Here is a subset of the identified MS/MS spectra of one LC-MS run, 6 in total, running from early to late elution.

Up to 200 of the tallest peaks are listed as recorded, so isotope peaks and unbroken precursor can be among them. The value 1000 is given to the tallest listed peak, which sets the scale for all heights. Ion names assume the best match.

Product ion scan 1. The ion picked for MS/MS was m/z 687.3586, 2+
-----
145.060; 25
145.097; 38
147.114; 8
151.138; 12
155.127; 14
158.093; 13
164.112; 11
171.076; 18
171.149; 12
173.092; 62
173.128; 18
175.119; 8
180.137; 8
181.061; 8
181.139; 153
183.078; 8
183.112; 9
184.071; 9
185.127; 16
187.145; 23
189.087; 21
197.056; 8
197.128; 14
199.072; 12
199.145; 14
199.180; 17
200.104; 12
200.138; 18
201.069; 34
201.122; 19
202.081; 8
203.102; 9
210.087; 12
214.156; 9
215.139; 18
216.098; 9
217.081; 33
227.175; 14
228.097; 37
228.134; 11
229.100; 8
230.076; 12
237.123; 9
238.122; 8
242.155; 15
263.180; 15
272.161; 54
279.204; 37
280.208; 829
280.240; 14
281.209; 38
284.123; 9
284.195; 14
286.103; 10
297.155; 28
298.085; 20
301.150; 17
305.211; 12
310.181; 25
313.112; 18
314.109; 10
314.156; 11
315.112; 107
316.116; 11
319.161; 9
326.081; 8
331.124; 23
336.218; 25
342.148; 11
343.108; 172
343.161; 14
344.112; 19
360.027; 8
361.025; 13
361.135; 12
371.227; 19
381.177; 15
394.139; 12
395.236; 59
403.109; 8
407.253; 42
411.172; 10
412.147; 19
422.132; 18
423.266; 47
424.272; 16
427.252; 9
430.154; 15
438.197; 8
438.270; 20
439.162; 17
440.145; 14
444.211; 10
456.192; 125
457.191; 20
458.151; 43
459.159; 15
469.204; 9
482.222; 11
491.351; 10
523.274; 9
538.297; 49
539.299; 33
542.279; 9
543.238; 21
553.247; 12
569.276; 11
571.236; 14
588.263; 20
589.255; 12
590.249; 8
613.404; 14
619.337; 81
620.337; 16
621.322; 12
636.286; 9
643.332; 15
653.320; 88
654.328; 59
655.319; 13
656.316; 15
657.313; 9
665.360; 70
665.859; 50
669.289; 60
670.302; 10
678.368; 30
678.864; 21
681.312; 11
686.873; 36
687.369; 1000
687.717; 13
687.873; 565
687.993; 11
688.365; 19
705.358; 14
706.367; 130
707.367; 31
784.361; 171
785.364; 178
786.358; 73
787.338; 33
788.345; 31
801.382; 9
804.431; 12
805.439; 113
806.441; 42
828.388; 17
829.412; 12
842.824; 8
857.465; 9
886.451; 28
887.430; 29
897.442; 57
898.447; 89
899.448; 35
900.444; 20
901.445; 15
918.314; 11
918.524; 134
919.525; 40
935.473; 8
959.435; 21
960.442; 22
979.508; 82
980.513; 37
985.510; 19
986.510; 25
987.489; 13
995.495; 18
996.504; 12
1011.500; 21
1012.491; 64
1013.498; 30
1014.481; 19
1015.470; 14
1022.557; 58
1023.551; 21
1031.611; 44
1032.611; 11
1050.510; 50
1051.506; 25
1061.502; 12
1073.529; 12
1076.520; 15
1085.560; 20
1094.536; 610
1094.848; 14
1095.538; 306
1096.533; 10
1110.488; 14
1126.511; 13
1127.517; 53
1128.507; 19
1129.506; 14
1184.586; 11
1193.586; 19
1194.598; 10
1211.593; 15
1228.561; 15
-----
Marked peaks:
m/z 343.108: b2
m/z 918.524: y10
m/z 706.367: y8
m/z 456.192: b3
m/z 805.439: y9
m/z 315.112: a2
m/z 619.337: y7
m/z 1031.611: y11
m/z 806.441: y9 13C
m/z 407.253: y5
m/z 919.525: y10 13C
m/z 707.367: y8 13C
m/z 336.218: y4
m/z 457.191: b3 13C
m/z 344.112: b2 13C
m/z 439.162: b3-17
m/z 620.337: y7 13C
m/z 621.322: y12-18^2
m/z 151.138: y1
m/z 1032.611: y11 13C
m/z 316.116: a2 13C
m/z 569.276: b4
m/z 326.081: b2-17
Candidates:
- NC[+125.0477]IIVSPDAGGAK[+4.0251] [85%]
- something else [15%]

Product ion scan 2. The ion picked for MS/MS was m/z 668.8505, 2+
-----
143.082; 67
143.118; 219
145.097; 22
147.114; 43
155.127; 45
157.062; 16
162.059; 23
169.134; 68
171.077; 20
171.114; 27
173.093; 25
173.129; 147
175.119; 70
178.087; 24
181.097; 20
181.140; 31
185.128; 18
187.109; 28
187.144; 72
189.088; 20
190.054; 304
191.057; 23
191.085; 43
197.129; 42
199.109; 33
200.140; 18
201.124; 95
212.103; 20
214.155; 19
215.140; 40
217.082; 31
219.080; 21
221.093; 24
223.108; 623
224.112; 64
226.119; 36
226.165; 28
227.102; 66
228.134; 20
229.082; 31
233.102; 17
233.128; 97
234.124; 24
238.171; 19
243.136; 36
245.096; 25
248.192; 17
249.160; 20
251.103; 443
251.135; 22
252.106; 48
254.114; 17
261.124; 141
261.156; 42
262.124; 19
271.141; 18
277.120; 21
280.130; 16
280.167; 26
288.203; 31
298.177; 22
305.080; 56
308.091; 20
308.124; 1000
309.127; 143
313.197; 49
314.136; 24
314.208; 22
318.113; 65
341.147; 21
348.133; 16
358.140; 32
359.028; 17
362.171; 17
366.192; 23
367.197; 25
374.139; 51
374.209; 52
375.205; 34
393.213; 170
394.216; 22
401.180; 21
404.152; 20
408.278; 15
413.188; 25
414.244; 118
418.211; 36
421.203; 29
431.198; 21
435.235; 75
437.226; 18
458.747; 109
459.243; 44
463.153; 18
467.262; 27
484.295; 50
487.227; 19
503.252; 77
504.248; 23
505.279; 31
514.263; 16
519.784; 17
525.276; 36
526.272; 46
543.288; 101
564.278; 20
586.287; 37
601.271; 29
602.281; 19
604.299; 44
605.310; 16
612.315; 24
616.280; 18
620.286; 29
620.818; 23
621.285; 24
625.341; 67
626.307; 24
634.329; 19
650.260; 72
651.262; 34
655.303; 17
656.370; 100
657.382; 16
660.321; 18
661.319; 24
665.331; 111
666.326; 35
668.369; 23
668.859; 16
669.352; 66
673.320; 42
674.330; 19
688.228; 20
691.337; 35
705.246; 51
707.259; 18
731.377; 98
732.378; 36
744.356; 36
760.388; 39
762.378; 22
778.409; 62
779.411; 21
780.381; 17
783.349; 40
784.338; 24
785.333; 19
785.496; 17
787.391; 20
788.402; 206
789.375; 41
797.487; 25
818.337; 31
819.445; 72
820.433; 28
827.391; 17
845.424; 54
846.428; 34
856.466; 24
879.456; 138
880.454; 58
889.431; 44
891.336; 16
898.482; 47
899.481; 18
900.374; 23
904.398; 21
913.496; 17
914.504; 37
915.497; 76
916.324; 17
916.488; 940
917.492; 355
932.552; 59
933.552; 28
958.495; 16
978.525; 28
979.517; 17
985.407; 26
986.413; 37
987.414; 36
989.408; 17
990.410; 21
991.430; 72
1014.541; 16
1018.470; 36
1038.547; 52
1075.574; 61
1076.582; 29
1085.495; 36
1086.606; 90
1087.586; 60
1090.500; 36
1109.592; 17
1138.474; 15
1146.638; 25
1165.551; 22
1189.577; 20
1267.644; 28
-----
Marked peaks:
m/z 308.124: b3
m/z 916.488: y8
m/z 223.108: a2
m/z 251.103: b2
m/z 917.492: y8 13C
m/z 143.118: GI-28 internal
m/z 309.127: b3 13C
m/z 261.124: PY internal
m/z 414.244: y4
m/z 458.747: y8^2
m/z 543.288: y5
m/z 656.370: y6
m/z 233.128: PY-28 internal
m/z 503.252: PYIE internal
m/z 224.112: a2 13C
m/z 374.209: IPY internal
m/z 313.197: y3
m/z 252.106: b2 13C
m/z 898.482: y8-18
m/z 155.127: y1
m/z 604.299: PYIET internal
m/z 215.140: IE-28 internal
m/z 525.276: y5-18
m/z 243.136: IE internal
m/z 226.165: y2
m/z 171.114: GI internal
m/z 221.093: YG internal
m/z 189.088: TS internal
m/z 171.077: TS-18 internal
m/z 899.481: y8-18 13C
m/z 280.130: a3
Candidates:
- SYGIPYIETSAK[Label:13C(6)15N(2)] [99%]
Modified residues: a heavy SILAC label on K12; Theoretical neutral mass: 1335.6802 Da; Explained intensity: 45%; Cleavages seen: 9 of 11; Taxon: Homo sapiens

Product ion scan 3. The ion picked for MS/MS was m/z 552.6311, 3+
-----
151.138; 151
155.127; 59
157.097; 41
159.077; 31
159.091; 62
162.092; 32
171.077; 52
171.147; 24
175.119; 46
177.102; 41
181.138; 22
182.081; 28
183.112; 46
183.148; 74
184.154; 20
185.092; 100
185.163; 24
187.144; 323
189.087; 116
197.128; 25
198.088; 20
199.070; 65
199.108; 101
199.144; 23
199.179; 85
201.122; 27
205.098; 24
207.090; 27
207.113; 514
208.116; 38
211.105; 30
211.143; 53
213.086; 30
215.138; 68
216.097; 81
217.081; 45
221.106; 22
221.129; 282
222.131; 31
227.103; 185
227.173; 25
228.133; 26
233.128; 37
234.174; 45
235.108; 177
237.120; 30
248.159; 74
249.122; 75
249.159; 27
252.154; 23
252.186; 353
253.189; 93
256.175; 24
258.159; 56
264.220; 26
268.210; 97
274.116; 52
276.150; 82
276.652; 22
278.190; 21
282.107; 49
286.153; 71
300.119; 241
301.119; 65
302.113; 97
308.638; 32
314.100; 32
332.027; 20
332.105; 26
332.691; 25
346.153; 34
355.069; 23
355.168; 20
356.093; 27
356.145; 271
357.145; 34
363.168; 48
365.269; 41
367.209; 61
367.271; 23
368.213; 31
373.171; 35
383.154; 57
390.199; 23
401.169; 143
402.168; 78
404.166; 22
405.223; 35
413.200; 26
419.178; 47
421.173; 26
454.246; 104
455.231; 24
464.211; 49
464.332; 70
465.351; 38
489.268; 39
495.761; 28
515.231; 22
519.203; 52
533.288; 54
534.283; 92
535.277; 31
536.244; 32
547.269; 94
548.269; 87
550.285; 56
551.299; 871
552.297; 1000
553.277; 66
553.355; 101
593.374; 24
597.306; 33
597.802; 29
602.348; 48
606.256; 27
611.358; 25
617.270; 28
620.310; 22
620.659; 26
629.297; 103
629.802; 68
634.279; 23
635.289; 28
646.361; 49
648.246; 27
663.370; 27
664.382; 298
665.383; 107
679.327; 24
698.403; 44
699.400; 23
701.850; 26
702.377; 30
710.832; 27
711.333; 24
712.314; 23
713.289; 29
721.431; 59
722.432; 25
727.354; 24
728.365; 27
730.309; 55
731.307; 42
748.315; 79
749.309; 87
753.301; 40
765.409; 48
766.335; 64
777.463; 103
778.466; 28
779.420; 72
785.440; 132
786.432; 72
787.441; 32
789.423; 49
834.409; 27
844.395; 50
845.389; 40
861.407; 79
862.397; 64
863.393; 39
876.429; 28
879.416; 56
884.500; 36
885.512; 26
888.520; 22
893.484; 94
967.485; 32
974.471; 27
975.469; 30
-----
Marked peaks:
m/z 252.186: y2
m/z 664.382: y6
m/z 221.129: a2
m/z 300.119: PSD internal
m/z 151.138: y1
m/z 665.383: y6 13C
m/z 454.246: y4
m/z 777.463: y7
m/z 253.189: y2 13C
m/z 749.309: b8-17
m/z 276.150: y5^2
m/z 216.097: TGG internal
m/z 861.407: b9-18
m/z 748.315: b8-18
m/z 249.122: b2
m/z 862.397: b9-17
m/z 766.335: b8
m/z 367.209: y3
m/z 879.416: b9
m/z 533.288: y5-18
m/z 282.107: PSD-18 internal
m/z 464.211: b4
m/z 646.361: y6-18
m/z 363.168: b3
m/z 234.174: y2-18
m/z 863.393: b9-17 13C
m/z 222.131: a2 13C
m/z 368.213: y3 13C
m/z 975.469: b10-17
m/z 778.466: y7 13C
m/z 413.200: LPSD internal
m/z 228.133: GGL internal
m/z 332.691: y6^2
m/z 634.279: b6-18
m/z 276.652: y5^2 13C
m/z 198.088: TGG-18 internal
Candidates:
- TFNTSTGGLLLPSDTK[Label:2H(4)] [99%]
Modified residues: a SILAC label on K16; Theoretical neutral mass: 1654.8716 Da; Explained intensity: 25%; Cleavages seen: 11 of 15; Taxon: Homo sapiens

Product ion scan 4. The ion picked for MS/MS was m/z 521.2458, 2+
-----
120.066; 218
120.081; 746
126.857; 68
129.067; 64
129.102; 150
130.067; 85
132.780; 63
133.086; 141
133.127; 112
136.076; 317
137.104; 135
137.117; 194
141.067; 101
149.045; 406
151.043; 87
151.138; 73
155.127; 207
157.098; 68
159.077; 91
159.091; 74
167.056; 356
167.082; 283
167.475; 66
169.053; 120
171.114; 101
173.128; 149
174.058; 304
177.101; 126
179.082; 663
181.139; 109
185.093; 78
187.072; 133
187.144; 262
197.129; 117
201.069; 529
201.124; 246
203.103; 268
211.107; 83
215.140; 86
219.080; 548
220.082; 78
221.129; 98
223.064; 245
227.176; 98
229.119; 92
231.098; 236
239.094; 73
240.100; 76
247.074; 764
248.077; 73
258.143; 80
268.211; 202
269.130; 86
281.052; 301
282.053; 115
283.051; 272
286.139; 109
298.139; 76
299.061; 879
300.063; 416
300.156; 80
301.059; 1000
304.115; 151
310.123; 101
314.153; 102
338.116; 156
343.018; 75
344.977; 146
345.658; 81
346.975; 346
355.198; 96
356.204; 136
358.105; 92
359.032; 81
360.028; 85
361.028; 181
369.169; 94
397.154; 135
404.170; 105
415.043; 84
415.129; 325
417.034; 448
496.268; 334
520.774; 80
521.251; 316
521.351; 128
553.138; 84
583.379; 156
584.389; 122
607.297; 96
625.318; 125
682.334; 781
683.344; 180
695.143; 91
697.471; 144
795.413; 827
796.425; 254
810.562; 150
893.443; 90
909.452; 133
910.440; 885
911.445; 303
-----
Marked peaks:
m/z 910.440: y7
m/z 795.413: y6
m/z 682.334: y5
m/z 247.074: b2
m/z 219.080: a2
m/z 496.268: y3
m/z 415.129: GEC[+125.0477] internal
m/z 911.445: y7 13C
m/z 155.127: y1
m/z 268.211: y2
m/z 137.117: y1-18
m/z 625.318: y4
m/z 286.139: DLG internal
m/z 607.297: y4-18
m/z 300.156: LGE internal
m/z 220.082: a2 13C
m/z 248.077: b2 13C
Candidates:
- MDLGEC[+125.0477]LK[+8.0142] [90%]
Taxon: Homo sapiens

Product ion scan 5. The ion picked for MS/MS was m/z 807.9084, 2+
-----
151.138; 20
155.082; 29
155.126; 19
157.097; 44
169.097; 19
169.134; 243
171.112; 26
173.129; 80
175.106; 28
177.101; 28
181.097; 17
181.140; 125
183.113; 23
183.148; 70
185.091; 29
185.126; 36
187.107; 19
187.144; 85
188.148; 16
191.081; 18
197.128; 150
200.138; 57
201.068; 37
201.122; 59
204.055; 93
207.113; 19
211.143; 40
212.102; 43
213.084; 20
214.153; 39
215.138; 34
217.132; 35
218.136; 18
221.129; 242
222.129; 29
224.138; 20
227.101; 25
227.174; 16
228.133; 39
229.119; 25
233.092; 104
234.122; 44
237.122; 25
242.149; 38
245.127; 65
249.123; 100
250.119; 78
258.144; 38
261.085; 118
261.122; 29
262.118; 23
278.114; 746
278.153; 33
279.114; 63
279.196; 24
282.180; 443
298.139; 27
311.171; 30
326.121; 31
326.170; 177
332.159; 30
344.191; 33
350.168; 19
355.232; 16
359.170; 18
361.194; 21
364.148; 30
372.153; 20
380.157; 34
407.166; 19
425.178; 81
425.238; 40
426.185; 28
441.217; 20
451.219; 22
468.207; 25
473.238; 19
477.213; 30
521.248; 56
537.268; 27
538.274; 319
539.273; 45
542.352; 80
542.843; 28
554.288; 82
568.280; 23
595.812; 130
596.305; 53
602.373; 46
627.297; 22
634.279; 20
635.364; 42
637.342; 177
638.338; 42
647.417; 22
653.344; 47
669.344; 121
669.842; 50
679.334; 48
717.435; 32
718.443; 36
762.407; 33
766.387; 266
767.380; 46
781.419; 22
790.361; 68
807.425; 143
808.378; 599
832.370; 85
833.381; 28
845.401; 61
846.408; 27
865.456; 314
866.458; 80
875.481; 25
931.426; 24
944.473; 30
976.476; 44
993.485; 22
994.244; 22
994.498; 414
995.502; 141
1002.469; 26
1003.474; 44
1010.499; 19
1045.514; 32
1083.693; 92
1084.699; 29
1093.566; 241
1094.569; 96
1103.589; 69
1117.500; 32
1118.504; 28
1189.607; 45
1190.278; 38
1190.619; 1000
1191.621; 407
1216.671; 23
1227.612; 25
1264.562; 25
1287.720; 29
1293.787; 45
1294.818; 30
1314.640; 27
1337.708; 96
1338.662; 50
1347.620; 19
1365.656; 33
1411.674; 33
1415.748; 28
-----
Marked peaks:
m/z 1190.619: y10
m/z 278.114: b2
m/z 994.498: y8
m/z 1191.621: y10 13C
m/z 538.274: y4
m/z 865.456: y7
m/z 766.387: y6
m/z 169.134: PV-28 internal
m/z 1093.566: y9
m/z 637.342: y5
m/z 326.170: PVE internal
m/z 197.128: PV internal
m/z 995.502: y8 13C
m/z 595.812: y10^2
m/z 181.140: y1
m/z 669.344: y11^2
m/z 261.085: b2-17
m/z 1094.569: y9 13C
m/z 425.178: b3
m/z 866.458: y7 13C
m/z 250.119: a2
m/z 245.127: FP internal
m/z 279.114: b2 13C
m/z 201.122: VE-28 internal
m/z 521.248: y4-17
m/z 669.842: y11^2 13C
m/z 539.273: y4 13C
m/z 976.476: y8-18
m/z 234.122: NF-28 internal
m/z 425.238: PVEV internal
m/z 217.132: FP-28 internal
m/z 426.185: b3 13C
m/z 229.119: VE internal
m/z 262.118: NF internal
m/z 441.217: y3
m/z 407.166: b3-18
m/z 473.238: FPVE internal
m/z 359.170: NFP internal
Candidates:
- YNFPVEVEVPMER[Label:13C(6)] [90%]
Modified residues: a heavy SILAC label on R13; Theoretical neutral mass: 1613.7855 Da; Explained intensity: 53%; Cleavages seen: 10 of 12; Taxon: Homo sapiens

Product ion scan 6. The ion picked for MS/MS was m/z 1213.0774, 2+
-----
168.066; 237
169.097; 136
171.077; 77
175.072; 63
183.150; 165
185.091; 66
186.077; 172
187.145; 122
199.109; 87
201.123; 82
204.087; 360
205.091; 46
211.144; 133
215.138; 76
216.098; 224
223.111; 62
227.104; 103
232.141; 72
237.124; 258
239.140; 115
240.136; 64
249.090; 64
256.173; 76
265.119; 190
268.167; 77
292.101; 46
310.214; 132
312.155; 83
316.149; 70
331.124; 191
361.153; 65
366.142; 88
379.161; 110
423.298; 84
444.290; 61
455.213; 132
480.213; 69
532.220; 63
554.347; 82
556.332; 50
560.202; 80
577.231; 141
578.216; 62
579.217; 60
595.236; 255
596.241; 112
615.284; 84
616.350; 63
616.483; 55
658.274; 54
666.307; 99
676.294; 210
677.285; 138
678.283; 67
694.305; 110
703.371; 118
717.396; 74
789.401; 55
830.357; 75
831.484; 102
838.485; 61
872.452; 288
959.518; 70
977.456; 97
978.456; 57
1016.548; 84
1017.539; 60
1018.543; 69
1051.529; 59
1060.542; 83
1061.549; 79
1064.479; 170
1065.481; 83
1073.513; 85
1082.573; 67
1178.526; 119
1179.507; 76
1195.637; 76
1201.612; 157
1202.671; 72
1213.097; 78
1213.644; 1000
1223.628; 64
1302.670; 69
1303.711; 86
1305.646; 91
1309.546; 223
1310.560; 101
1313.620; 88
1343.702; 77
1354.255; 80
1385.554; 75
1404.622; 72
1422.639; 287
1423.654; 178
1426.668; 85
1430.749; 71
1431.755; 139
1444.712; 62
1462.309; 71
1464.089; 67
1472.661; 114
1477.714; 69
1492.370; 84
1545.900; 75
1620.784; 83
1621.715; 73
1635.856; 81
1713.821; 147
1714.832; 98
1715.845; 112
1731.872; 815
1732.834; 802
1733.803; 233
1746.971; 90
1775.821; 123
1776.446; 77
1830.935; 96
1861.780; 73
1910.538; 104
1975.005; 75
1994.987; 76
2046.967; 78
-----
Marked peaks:
m/z 1422.639: y12
m/z 237.124: a2
m/z 595.236: b5
m/z 1309.546: y11
m/z 676.294: b6-18
m/z 331.124: NTD internal
m/z 265.119: b2
m/z 1423.654: y12 13C
m/z 1064.479: y9
m/z 1713.821: y15-18
m/z 577.231: b5-18
m/z 677.285: b6-17
m/z 310.214: VPL internal
m/z 1178.526: y10
m/z 596.241: b5 13C
m/z 1715.845: y15-18 13C2
m/z 379.161: b3
m/z 694.305: b6
m/z 1310.560: y11 13C
m/z 666.307: a6
m/z 1714.832: y15-18 13C
m/z 1830.935: y16
m/z 423.298: PLVL internal
m/z 1065.481: y9 13C
m/z 312.155: DVP internal
m/z 2046.967: y18
m/z 256.173: y2
m/z 830.357: y7
m/z 1404.622: y12-18
m/z 316.149: TDV internal
m/z 480.213: b4
m/z 678.283: b6-17 13C
m/z 361.153: b3-18
m/z 578.216: b5-17
Candidates:
- TYNTDVPLVLMNSFNTDEDTK[Label:13C(6)15N(2)] [99%]
Modified residues: a heavy SILAC label on K21; Theoretical neutral mass: 2424.1246 Da; Explained intensity: 29%; Cleavages seen: 11 of 20; Taxon: Homo sapiens

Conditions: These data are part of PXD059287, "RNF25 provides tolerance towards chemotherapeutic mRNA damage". Source species: Homo sapiens. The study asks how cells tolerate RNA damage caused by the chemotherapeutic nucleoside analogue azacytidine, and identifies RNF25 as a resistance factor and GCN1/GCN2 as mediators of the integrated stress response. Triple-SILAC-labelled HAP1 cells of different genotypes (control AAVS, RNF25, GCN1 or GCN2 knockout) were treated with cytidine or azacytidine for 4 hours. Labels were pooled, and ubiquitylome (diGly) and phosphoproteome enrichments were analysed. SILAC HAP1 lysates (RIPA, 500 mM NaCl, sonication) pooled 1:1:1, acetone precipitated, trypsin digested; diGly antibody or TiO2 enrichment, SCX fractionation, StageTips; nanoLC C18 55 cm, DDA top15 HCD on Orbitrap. Recorded for this sample: strain: HAP1; material: cells; dose: 5 µM; time: 4 hours; extract: diGly (ubiquitin remnant) peptide enrichment. The digest was prepared with trypsin. Mass spectrometer: Q Exactive Plus. Fragmentation method: HCD.